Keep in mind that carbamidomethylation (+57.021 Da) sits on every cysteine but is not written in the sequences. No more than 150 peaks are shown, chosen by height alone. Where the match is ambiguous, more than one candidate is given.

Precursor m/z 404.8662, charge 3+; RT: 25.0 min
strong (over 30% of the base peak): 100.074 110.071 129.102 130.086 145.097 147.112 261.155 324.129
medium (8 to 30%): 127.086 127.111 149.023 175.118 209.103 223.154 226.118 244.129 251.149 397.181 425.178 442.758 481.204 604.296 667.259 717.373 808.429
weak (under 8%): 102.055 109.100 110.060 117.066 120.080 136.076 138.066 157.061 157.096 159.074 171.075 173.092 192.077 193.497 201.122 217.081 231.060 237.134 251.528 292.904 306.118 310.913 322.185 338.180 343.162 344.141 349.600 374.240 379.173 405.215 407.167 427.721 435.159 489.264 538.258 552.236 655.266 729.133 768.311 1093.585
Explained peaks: 147.11 [y1 +K] | 261.16 [y2 +N] | 374.24 [y3 +I] | 489.26 [y4 +D] | 604.30 [y5 +N[+0.9840]] | 717.37 [y6 +I] | 427.72 [y7^2+ +H] | 173.09 [b2 +AT] | 129.10 [y1-18] | 130.09 [y1-17] | 244.13 [y2-17] | 145.10 [a2] | 322.19 [internal-AHI] | 324.13 [internal-DAH] | 343.16 [internal-DIN] | 344.14 [internal-IN[+0.9840]D] | 425.18 [internal-TDAH] | 481.20 [internal-HIN[+0.9840]D] | 110.07 [imm H]
Putative peptide: ATDAHIN[+0.9840]DINK - 99%
Modifications: deamidation on N7 | Mass error: -1.2 ppm | Cleavages seen: 8 of 10 | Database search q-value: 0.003 | Protein match: Ribosome-recycling factor (frr, A0AA87TEF2) | Location: 162-172 | Precursor neutral mass: 1211.577 Da | Order not fixed by the main ion series: A1-T2, D3-A4

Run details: Sample details: material: cell pellet. Proteolytic enzyme: trypsin. Data acquired on Q Exactive.